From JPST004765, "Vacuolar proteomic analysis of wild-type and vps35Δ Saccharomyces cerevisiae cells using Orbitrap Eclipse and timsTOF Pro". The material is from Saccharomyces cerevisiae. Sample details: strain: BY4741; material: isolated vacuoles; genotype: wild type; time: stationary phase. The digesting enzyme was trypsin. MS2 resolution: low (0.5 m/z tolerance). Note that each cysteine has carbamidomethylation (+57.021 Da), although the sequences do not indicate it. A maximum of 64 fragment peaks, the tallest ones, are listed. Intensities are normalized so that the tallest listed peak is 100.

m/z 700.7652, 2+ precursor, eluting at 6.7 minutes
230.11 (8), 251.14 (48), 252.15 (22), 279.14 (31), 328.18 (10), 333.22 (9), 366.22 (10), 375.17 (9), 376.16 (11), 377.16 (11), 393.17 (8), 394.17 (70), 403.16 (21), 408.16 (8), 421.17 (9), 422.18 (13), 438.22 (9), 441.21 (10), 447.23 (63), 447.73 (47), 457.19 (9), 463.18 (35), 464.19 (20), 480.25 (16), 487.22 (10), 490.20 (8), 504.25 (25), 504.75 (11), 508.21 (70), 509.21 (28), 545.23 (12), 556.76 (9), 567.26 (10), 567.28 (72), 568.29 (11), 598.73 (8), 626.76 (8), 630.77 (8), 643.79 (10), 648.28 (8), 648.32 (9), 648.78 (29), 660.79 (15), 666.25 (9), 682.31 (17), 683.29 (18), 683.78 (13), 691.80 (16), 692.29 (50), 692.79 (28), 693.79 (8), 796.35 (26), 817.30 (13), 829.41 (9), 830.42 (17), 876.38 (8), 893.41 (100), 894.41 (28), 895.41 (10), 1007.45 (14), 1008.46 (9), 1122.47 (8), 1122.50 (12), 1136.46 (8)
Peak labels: 480.25 (y4), 567.28 (y5 +S), 682.31 (y6 +D), 796.35 (y7 +N), 893.41 (y8 +P), 447.23 (y8++), 1007.45 (y9 +N), 504.25 (y9++), 1122.50 (y10 +D), 279.14 (b2 +DY), 394.17 (b3 +D), 508.21 (b4 +N), 463.18 (y4-NH3), 876.38 (y8-NH3), 376.16 (b3-H2O), 490.20 (b4-H2O), 817.30 (b7-NH3), 251.14 (a2), 366.22 (a3), 691.80 (precursor-H2O++), 509.21 (b4 iso1), 568.29 (y5 iso1), 894.41 (y8 iso1), 1008.46 (y9 iso1)
Leading candidate: DYDNPNDSGM[+15.9949]EK
Posterior probability: 99%
Mods: oxidation on M10 | Molecular formula: C55H81N15O26S | Matched intensity: 57% | Cleavages seen: 7 of 11 | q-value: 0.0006 | Neutral mass: 1399.516 Da | Cleavage: one end was not made by the enzyme